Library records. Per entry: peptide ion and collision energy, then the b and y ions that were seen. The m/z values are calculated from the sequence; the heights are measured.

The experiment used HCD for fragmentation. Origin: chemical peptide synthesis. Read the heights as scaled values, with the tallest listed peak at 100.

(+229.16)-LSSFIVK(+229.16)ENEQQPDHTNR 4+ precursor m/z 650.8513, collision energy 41
-----
- 175.119:13 (y(1))
- 264.138:9 (y(4)²⁺)
- 289.162:6 (y(2))
- 321.651:3 (y(5)²⁺)
- 343.254:16 (b(1))
- 370.178:9 (y(6)²⁺)
- 390.210:20 (y(3))
- 430.286:13 (b(2))
- 517.318:50 (b(3))
- 527.268:100 (y(4))
- 617.402:45 (b(7)²⁺)
- 642.295:19 (y(5))
- 664.387:93 (b(4))
- 681.924:28 (b(8)²⁺)
- 738.945:30 (b(9)²⁺)
- 739.348:71 (y(6))
- 777.471:43 (b(5))
- 803.466:23 (b(10)²⁺)
- 862.929:1 (y(12)²⁺)
- 867.496:6 (b(11)²⁺)
- 876.539:12 (b(6))
- 912.464:1 (y(13)²⁺)
- 931.525:2 (b(12)²⁺)
- 995.465:3 (y(8))
- 1124.508:1 (y(9))
- 1238.551:2 (y(10))
-----

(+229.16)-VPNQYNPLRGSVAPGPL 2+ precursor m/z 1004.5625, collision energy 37
-----
- 229.155:57 (y(2))
- 286.176:21 (y(3))
- 329.239:100 (b(1))
- 383.229:30 (y(4))
- 426.291:1 (b(2))
- 454.266:6 (y(5))
- 540.334:3 (b(3))
- 656.372:2 (b(9)²⁺)
- 668.393:4 (b(4))
- 728.399:3 (b(11)²⁺)
- 777.933:4 (b(12)²⁺)
- 813.452:5 (b(13)²⁺)
- 831.456:3 (b(5))
- 853.489:2 (y(9))
- 890.489:2 (b(15)²⁺)
- 945.499:7 (b(6))
- 1063.626:7 (y(11))
- 1177.669:4 (y(12))
- 1340.732:4 (y(13))
- 1468.791:1 (y(14))
- 1554.859:1 (b(12))
- 1582.834:1 (y(15))
- 1625.896:2 (b(13))
- 1679.886:20 (y(16))
-----

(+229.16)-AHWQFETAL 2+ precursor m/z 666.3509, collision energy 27
-----
- 132.102:3 (y(1))
- 203.139:7 (y(2))
- 301.207:3 (b(1))
- 304.187:10 (y(3))
- 376.706:38 (b(4)²⁺)
- 433.229:3 (y(4))
- 438.266:15 (b(2))
- 450.240:35 (b(5)²⁺)
- 514.761:100 (b(6)²⁺)
- 565.285:87 (b(7)²⁺)
- 580.298:3 (y(5))
- 600.804:42 (b(8)²⁺)
- 624.346:13 (b(3))
- 708.356:1 (y(6))
- 752.404:28 (b(4))
- 899.473:10 (b(5))
- 1028.515:15 (b(6))
- 1129.563:1 (b(7))
-----

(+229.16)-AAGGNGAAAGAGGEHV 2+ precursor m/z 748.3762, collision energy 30
-----
- 255.145:83 (y(2))
- 301.207:14 (b(1))
- 372.244:11 (b(2))
- 384.188:7 (y(3))
- 429.266:4 (b(3))
- 441.209:8 (y(4))
- 486.287:3 (b(4))
- 498.231:21 (y(5))
- 569.268:8 (y(6))
- 600.330:9 (b(5))
- 626.289:21 (y(7))
- 657.352:6 (b(6))
- 689.837:100 (b(15)²⁺)
- 697.326:17 (y(8))
- 728.389:27 (b(7))
- 768.363:10 (y(9))
- 799.426:37 (b(8))
- 870.463:36 (b(9))
- 896.422:6 (y(11))
- 927.485:15 (b(10))
- 998.522:22 (b(11))
- 1055.543:12 (b(12))
- 1112.565:11 (b(13))
- 1124.508:7 (y(14))
- 1195.545:8 (y(15))
- 1241.607:71 (b(14))
-----

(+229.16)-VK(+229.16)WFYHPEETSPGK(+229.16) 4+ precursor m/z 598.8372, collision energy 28
-----
- 265.679:54 (y(3)²⁺)
- 309.195:8 (y(4)²⁺)
- 329.239:1 (b(1))
- 343.752:1 (b(2)²⁺)
- 376.276:8 (y(1))
- 433.297:17 (y(2))
- 436.792:1 (b(3)²⁺)
- 440.594:6 (b(6)³⁺)
- 472.945:2 (b(7)³⁺)
- 510.326:6 (b(4)²⁺)
- 515.959:32 (b(8)³⁺)
- 530.350:100 (y(3))
- 537.287:29 (y(8)²⁺)
- 558.973:39 (b(9)³⁺)
- 591.857:30 (b(5)²⁺)
- 592.656:36 (b(10)³⁺)
- 617.382:24 (y(4))
- 621.666:34 (b(11)³⁺)
- 660.387:86 (b(6)²⁺)
- 718.430:13 (y(5))
- 773.435:3 (b(8)²⁺)
- 837.956:5 (b(9)²⁺)
- 847.472:12 (y(6))
- 888.480:3 (b(10)²⁺)
- 931.996:4 (b(11)²⁺)
- 976.515:2 (y(7))
- 1073.568:1 (y(8))
- 1182.708:2 (b(5))
- 1319.766:1 (b(6))
-----

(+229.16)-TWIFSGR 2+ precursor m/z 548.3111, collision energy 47
-----
- 175.119:100 (y(1))
- 232.140:21 (y(2))
- 319.172:18 (y(3))
- 331.218:82 (b(1))
- 383.206:1 (y(6)²⁺)
- 466.241:21 (y(4))
- 517.297:79 (b(2))
- 579.325:12 (y(5))
- 630.381:33 (b(3))
- 765.404:12 (y(6))
- 777.450:6 (b(4))
- 864.482:1 (b(5))
-----

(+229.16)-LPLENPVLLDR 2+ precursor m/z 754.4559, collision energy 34
-----
- 175.119:34 (y(1))
- 290.146:2 (y(2))
- 343.254:100 (b(1))
- 403.230:2 (y(3))
- 440.307:2 (b(2))
- 516.314:2 (y(4))
- 553.391:3 (b(3))
- 583.332:6 (y(10)²⁺)
- 682.434:9 (b(4))
- 712.435:8 (y(6))
- 796.477:15 (b(5))
- 826.478:10 (y(7))
- 955.521:4 (y(8))
- 992.598:4 (b(7))
- 1068.605:2 (y(9))
- 1105.682:3 (b(8))
- 1165.658:57 (y(10))
- 1333.793:4 (b(10))
-----

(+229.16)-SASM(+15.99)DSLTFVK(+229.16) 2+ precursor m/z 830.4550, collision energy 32
-----
- 317.202:32 (b(1))
- 376.276:100 (y(1))
- 388.239:27 (b(2))
- 475.271:24 (b(3))
- 475.344:41 (y(2))
- 622.307:5 (b(4))
- 622.413:39 (y(3))
- 723.460:43 (y(4))
- 737.334:28 (b(5))
- 824.366:9 (b(6))
- 836.544:14 (y(5))
- 923.576:74 (y(6))
- 937.450:12 (b(7))
- 1038.603:16 (y(7))
- 1272.671:3 (y(9))
- 1284.634:13 (b(10))
- 1343.708:5 (y(10))
-----

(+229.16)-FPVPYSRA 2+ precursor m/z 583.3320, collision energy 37
-----
- 246.156:3 (y(2))
- 297.156:1 (y(5)²⁺)
- 377.239:100 (b(1))
- 474.291:14 (b(2))
- 496.251:2 (y(4))
- 538.808:13 (b(7)²⁺)
- 573.360:78 (b(3))
- 593.304:30 (y(5))
- 692.373:5 (y(6))
- 789.425:100 (y(7))
- 833.476:8 (b(5))
- 920.508:5 (b(6))
-----

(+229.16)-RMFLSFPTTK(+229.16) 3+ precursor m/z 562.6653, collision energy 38
-----
- 193.639:3 (b(1)²⁺)
- 259.160:2 (b(2)²⁺)
- 332.694:8 (b(3)²⁺)
- 338.216:40 (y(4)²⁺)
- 376.276:36 (y(1))
- 386.271:4 (b(1))
- 389.236:11 (b(4)²⁺)
- 411.750:3 (y(5)²⁺)
- 432.752:56 (b(5)²⁺)
- 477.323:61 (y(2))
- 506.286:31 (b(6)²⁺)
- 517.312:2 (b(2))
- 554.812:10 (b(7)²⁺)
- 578.371:77 (y(3))
- 605.336:5 (b(8)²⁺)
- 655.860:2 (b(9)²⁺)
- 664.380:5 (b(3))
- 675.424:100 (y(4))
- 777.464:6 (b(4))
- 822.492:6 (y(5))
- 864.496:23 (b(5))
- 909.524:4 (y(6))
- 1011.565:15 (b(6))
-----

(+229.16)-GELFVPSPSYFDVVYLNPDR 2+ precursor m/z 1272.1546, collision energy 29
-----
- 175.119:15 (y(1))
- 287.192:2 (b(1))
- 387.199:7 (y(3))
- 416.234:13 (b(2))
- 501.242:5 (y(4))
- 529.318:19 (b(3))
- 614.326:2 (y(5))
- 676.387:56 (b(4))
- 775.455:100 (b(5))
- 777.389:3 (y(6))
- 872.508:2 (b(6))
- 876.457:3 (y(7))
- 884.931:1 (y(15)²⁺)
- 959.540:9 (b(7))
- 975.526:20 (y(8))
- 1090.553:2 (y(9))
- 1237.621:2 (y(10))
- 1306.688:1 (b(10))
- 1400.684:1 (y(11))
- 1568.783:7 (b(12))
- 1584.769:8 (y(13))
- 1671.801:3 (y(14))
- 1766.920:2 (b(14))
- 1768.854:61 (y(15))
- 1867.922:7 (y(16))
-----